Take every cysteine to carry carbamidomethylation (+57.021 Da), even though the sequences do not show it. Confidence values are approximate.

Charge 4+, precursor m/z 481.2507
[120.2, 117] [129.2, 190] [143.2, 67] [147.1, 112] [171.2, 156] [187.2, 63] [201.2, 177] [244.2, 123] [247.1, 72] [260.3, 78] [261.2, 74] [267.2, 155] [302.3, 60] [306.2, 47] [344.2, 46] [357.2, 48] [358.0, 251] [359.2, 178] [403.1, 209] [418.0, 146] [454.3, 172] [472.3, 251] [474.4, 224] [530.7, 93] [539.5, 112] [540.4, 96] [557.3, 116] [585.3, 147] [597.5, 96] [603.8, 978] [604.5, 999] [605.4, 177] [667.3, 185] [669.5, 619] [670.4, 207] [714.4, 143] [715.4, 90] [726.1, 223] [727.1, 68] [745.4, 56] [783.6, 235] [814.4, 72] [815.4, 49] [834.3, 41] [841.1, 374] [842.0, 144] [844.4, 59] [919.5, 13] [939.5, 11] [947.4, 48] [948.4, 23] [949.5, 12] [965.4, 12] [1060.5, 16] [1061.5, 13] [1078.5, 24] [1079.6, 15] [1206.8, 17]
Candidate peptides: {"LGADDIMPERQEGHLLK": 0.99}
Theoretical neutral mass: 1920.9727 Da; Precursor mass error: +0.5 ppm; Cleavages seen: 9 of 16; Taxon: Mus musculus
Matched peaks:
[120.2, 117][?] [129.2, 190][y1-H2O] [143.2, 67][a2] [147.1, 112][y1] [171.2, 156][b2] [187.2, 63][y3++] [201.2, 177][?] [244.2, 123][?] [247.1, 72][?] [260.3, 78][y2] [261.2, 74][?] [267.2, 155][?] [302.3, 60][?] [306.2, 47][?] [344.2, 46][?] [357.2, 48][b4] [358.0, 251][?] [359.2, 178][?] [403.1, 209][y10+++] [418.0, 146][?] [454.3, 172][b5-H2O] [472.3, 251][b5] [474.4, 224][?] [530.7, 93][?] [539.5, 112][?] [540.4, 96][?] [557.3, 116][a6] [585.3, 147][b6] [597.5, 96][?] [603.8, 978][y10++ or y16+++] [604.5, 999][?] [605.4, 177][?] [667.3, 185][?] [669.5, 619][y11++] [670.4, 207][?] [714.4, 143][?] [715.4, 90][?] [726.1, 223][y12++] [727.1, 68][?] [745.4, 56][?] [783.6, 235][y13++] [814.4, 72][?] [815.4, 49][?] [834.3, 41][?] [841.1, 374][y14++] [842.0, 144][?] [844.4, 59][?] [919.5, 13][?] [939.5, 11][?] [947.4, 48][?] [948.4, 23][?] [949.5, 12][?] [965.4, 12][?] [1060.5, 16][?] [1061.5, 13][?] [1078.5, 24][?] [1079.6, 15][?] [1206.8, 17][y10]

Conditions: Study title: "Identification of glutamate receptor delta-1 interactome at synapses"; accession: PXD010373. This one is from Mus musculus. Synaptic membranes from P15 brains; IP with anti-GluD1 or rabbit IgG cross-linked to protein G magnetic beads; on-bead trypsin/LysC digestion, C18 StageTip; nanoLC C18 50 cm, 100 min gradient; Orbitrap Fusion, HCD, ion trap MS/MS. Sample details: strain: Swiss; material: brain synaptic membrane fraction; time: postnatal day 15; extract: immunoprecipitation, on-bead tryptic digest. Enzymatic digestion was performed using trypsin. Fragmentation was carried out by HCD, with Orbitrap Fusion Lumos as the instrument. Fragment masses are of low resolution, good to about 0.5 m/z.